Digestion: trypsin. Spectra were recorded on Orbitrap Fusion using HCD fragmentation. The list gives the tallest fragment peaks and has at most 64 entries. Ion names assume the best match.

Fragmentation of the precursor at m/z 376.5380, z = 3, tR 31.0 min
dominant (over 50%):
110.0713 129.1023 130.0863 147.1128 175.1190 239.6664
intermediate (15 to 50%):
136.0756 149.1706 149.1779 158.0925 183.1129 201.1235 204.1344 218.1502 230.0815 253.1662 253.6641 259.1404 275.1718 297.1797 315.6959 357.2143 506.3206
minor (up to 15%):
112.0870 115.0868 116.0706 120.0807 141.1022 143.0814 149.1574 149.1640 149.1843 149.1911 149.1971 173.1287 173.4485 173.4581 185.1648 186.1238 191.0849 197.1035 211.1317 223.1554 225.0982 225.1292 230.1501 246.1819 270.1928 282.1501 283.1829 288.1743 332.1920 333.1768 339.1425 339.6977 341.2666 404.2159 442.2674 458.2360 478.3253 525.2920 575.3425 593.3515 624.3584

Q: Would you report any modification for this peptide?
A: No, none to report.

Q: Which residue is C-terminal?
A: K = lysine.

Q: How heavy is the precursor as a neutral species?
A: Multiplying (m/z − 1.00728) by 3 gives a neutral mass of 1126.592 Da.

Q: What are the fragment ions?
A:
ion	m/z
y1	147.1128
y2	204.1344
y3	275.1718
y4	404.2159
b2	270.1928
b4	506.3206
b4^2	253.6641
b5	593.3515
b5^2	297.1797
y1-H2O	129.1023
y1-NH3	130.0863
y2-H2O	186.1238
b2-NH3	253.1662
b5-H2O	575.3425
b5-H2O^2	288.1743
a3	341.2666
a4	478.3253
imm. H	110.0713
imm. R-NH3	112.0870

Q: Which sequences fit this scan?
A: IRVHSMEAGK (confidence 0.99)

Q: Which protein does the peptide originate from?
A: Adenylosuccinate lyase (purB, D5RBX9), residues 396 to 405.

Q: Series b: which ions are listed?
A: b2, b4 and b5.

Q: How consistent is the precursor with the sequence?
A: The calculated value is m/z 376.5378, and the resulting error is +0.4 ppm.